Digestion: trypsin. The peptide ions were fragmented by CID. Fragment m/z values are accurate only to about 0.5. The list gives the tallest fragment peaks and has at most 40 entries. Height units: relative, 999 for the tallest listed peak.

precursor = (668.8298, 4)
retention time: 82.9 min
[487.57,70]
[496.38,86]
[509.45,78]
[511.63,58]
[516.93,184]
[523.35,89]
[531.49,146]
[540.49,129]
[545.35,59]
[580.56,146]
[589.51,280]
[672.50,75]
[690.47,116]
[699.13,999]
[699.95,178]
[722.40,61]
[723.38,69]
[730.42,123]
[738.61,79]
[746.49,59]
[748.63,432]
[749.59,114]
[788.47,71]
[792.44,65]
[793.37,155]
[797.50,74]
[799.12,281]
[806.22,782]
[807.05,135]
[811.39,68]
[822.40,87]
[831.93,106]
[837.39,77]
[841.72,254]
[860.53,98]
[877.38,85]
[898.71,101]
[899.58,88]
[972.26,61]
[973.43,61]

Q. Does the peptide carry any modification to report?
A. The answer is no.

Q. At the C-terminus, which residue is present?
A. Lysine, symbol K.

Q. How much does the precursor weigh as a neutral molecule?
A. It is 2671.290 Da, since (m/z − 1.00728) × 4 gives that value.

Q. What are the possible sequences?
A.
1) YDSAHGVFNADVSTEGHNLIVNGKK (very strong, 99%)

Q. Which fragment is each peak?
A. 545.35 -> y5; 540.49 -> y10 2+; 699.13 -> y13 2+; 748.63 -> y14 2+; 806.22 -> y15 2+; 841.72 -> y16 2+; 898.71 -> y17 2+; 972.26 -> y18 2+; 730.42 -> b7; 877.38 -> b8; 496.38 -> b9 2+; 589.51 -> b11 2+; 973.43 -> b9-H2O; 788.47 -> b15-H2O 2+

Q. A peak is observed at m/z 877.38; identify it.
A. m/z 877.38, ion b8, the first 8 residues (YDSAHGVF), charge 1+.

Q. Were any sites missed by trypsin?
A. 1 in total, after K24.